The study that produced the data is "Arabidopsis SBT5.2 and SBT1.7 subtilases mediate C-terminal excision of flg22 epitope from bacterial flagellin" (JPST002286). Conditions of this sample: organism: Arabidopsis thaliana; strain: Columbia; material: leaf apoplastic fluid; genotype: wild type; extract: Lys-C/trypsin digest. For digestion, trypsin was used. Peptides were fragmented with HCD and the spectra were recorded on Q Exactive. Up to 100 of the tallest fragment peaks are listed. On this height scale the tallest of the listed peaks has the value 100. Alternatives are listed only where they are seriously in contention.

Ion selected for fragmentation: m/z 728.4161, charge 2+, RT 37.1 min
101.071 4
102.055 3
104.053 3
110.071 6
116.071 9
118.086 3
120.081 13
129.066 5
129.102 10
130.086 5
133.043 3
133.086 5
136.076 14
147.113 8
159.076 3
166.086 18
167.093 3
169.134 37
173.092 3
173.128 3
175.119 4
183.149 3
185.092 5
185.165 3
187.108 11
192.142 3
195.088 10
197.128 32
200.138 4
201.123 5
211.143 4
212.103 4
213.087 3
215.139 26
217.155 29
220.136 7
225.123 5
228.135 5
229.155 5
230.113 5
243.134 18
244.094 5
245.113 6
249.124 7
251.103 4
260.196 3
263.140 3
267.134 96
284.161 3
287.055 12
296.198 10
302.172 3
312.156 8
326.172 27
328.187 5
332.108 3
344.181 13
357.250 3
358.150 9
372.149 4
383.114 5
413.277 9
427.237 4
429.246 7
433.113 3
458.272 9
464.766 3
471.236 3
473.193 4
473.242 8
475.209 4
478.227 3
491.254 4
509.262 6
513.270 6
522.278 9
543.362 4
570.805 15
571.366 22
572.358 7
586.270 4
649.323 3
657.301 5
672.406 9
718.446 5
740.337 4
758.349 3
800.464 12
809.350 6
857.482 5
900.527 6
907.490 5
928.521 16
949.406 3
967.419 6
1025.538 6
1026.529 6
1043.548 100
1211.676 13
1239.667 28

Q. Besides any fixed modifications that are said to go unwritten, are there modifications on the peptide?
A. No.

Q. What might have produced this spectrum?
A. RTTVITQGADPVVV
Probability: 99%
Alternative assignments: none close

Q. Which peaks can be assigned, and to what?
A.
101.071 imm(Q)
118.086 y1
217.155 y2
244.094 GAD internal
284.161 TTV-H2O internal
296.198 PVV internal
302.172 TTV internal
312.156 DPV internal
372.149 QGAD internal
413.277 y4
429.246 b8²⁺
458.272 b4
464.766 b9²⁺
513.270 b10-H2O²⁺
522.278 b10²⁺
570.805 b11²⁺
672.406 b6
800.464 b7
857.482 b8
900.527 a9
928.521 b9
1025.538 b10-H2O
1026.529 b10-NH3
1043.548 b10
1211.676 a12
1239.667 b12

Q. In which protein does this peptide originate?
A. Adenosine kinase 1 (ADK1, Q9SF85, Arabidopsis thaliana), residues 259 to 272; number of other genes with the same peptide: 6.

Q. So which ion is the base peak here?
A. It is b10 at m/z 1043.548: the first 10 residues (RTTVITQGAD), charge 1+.

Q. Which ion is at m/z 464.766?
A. For m/z 464.766, the assignment is b9²⁺: the first 9 residues (RTTVITQGA), charge 2+.